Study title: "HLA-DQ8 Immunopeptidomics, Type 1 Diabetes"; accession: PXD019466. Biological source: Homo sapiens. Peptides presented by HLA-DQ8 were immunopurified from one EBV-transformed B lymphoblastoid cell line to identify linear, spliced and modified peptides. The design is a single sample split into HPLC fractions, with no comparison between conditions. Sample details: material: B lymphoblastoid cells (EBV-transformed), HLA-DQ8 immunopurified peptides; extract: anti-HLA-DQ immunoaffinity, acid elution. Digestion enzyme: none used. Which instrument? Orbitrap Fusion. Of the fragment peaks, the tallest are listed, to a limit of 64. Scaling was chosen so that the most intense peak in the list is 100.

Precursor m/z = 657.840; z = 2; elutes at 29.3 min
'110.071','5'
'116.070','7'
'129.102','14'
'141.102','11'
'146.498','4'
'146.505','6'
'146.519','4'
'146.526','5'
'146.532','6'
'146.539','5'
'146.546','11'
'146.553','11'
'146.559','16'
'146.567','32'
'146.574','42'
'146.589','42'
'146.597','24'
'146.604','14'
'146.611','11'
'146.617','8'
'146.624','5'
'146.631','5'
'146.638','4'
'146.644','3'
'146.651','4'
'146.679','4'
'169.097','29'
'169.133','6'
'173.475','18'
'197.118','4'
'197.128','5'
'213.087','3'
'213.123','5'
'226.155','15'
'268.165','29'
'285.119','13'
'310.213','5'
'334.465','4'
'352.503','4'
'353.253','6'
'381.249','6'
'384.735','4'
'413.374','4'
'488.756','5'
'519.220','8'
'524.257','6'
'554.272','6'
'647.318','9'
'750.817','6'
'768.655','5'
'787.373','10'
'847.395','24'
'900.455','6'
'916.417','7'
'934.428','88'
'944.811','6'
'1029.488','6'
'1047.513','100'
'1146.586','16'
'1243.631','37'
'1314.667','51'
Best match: APVISAEKAYHE
Probability: 0.99
Close rivals: nothing close
Calculated monoisotopic mass: 1313.6616 Da
Matched intensity: 54%
Bonds covered: 8 of 11
Observed mass: 1313.665 Da
Order not shown by the fragments: A6-E7, A9-Y10, H11-E12
Fragment ions: {"110.071": "immonium H", "141.102": "a2", "169.097": "b2", "169.133": "internal PV-CO", "197.128": "internal PV", "268.165": "b3", "285.119": "y2", "310.213": "internal PVI", "353.253": "a4", "381.249": "b4", "519.220": "y4", "524.257": "y9++", "647.318": "y5", "847.395": "y7", "916.417": "y8-H2O", "934.428": "y8", "1047.513": "y9", "1146.586": "y10", "1243.631": "y11", "1314.667": "precursor"}